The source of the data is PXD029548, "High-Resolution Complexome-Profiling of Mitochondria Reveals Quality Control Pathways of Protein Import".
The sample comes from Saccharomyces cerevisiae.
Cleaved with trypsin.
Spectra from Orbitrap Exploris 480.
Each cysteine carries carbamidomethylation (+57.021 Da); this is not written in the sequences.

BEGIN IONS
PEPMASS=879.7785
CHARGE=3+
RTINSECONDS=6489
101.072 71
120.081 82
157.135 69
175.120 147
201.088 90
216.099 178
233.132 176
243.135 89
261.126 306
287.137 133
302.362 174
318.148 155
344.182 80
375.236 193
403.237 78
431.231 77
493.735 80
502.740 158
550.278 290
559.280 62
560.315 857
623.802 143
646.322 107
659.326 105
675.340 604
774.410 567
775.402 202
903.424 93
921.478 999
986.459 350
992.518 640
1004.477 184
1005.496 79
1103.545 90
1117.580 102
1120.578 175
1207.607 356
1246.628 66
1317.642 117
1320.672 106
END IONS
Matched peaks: 101.072 immonium Q, 120.081 immonium F, 175.120 y1+, 201.088 internal-EA, 216.099 internal-SQ, 233.132 a2+, 243.135 internal-IE, 261.126 b2+, 287.137 internal-SQA, 318.148 b3+, 344.182 internal-TIE, 375.236 y3+, 403.237 a4+, 431.231 b4+, 560.315 y5+, 646.322 b6+, 675.340 y6+, 774.410 y7+, 903.424 b8+, 921.478 y8+, 986.459 b9-H2O+, 992.518 y9+, 1004.477 b9+, 1103.545 y10-NH3+, 1120.578 y10+, 1207.607 y11+, 1317.642 b12+
Proposed sequence: M(+15.99)LGLSQEQTIEALSQAFVDGQSLR [0.99]
Mods: oxidation on M1; Chemical formula: C112H185N31O40S; Theoretical neutral mass: 2636.3116 Da; Precursor mass error: +0.8 ppm; Intensity explained: 81%; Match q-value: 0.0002